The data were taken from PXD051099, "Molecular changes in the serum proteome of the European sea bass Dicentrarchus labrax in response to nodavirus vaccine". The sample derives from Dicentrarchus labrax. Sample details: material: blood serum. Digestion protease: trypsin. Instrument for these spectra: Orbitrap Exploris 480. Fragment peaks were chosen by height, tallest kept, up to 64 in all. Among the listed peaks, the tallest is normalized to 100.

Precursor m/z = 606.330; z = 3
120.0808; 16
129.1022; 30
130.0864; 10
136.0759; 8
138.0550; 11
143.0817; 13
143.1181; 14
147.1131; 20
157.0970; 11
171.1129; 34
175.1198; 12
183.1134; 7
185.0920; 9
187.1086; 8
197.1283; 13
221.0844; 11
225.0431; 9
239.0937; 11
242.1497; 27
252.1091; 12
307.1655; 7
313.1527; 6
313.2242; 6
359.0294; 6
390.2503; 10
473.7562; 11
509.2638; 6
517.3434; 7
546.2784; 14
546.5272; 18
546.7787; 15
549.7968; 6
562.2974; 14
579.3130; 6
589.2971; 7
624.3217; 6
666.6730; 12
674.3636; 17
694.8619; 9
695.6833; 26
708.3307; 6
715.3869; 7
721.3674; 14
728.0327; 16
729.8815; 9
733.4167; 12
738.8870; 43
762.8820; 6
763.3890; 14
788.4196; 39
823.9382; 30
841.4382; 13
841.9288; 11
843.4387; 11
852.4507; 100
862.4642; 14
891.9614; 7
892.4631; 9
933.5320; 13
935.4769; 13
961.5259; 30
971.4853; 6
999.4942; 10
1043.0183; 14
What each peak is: 147.1131 (y1 +K); 517.3434 (y4 +TRL); 733.4167 (y6 +SE); 674.3636 (y11++); 738.8870 (y12++ +E); 788.4196 (y13++ +V); 823.9382 (y14++ +A); 852.4507 (y15++ +G); 171.1129 (b2 +LG); 242.1497 (b3 +A); 129.1022 (y1-H2O); 130.0864 (y1-NH3); 729.8815 (y12-H2O++); 843.4387 (y15-H2O++); 143.1181 (a2)
Best candidate: LGAVETRLEDSETRLK
Probability correct: 98%
Next best: nothing close
Elemental formula: C76H133N23O28; Calculated mass: 1815.9690 Da; Share of listed intensity explained: 43%; Backbone bonds with an ion: 8 of 15; Protein: C1q domain-containing protein (LOC127363984, A0A8P4FZY9); Taxon: Dicentrarchus labrax